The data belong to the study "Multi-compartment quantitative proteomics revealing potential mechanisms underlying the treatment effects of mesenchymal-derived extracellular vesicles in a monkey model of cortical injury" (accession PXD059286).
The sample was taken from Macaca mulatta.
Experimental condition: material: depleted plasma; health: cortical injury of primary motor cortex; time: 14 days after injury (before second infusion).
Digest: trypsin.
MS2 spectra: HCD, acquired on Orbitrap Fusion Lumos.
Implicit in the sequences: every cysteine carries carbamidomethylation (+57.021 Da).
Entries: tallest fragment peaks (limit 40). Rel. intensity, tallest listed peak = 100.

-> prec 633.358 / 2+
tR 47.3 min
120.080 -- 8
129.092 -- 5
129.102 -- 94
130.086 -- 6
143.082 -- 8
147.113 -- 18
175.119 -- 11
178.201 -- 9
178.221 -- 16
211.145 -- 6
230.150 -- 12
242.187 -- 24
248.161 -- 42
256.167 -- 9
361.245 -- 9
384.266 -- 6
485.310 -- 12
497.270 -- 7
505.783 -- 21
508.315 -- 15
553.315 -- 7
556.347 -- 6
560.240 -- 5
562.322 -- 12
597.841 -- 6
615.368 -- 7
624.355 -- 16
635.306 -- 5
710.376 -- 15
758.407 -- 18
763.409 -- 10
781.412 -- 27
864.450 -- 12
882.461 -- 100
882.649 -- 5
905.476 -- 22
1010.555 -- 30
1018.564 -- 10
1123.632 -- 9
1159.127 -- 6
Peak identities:
ion	m/z
y1 +K	147.113
y2 +T	248.161
y3 +I	361.245
y4 +F	508.315
y6 +SD	710.376
y7 +A	781.412
y8 +T	882.461
y9 +K	1010.555
y9 2+	505.783
y10 +L	1123.632
y10 2+	562.322
y11 2+ +A	597.841
b2 +AA	143.082
b3 +L	256.167
b4 +K	384.266
b5 +T	485.310
b6 +A	556.347
b8 +SD	758.407
b9 +F	905.476
b10 +I	1018.564
y1-H2O	129.102
y1-NH3	130.086
y2-H2O	230.150
y7-H2O	763.409
y8-H2O	864.450
y9-NH3 2+	497.270
y10-H2O 2+	553.315
precursor-H2O 2+	624.355
internal LK	242.187
F immonium	120.080
Rank 1: AALKTASDFITK - 0.99
Mods: none
Formula: C57H96N14O18
Theoretical neutral mass: 1264.7027 Da
Share of listed intensity explained: 89%
Bond coverage: 10 of 11
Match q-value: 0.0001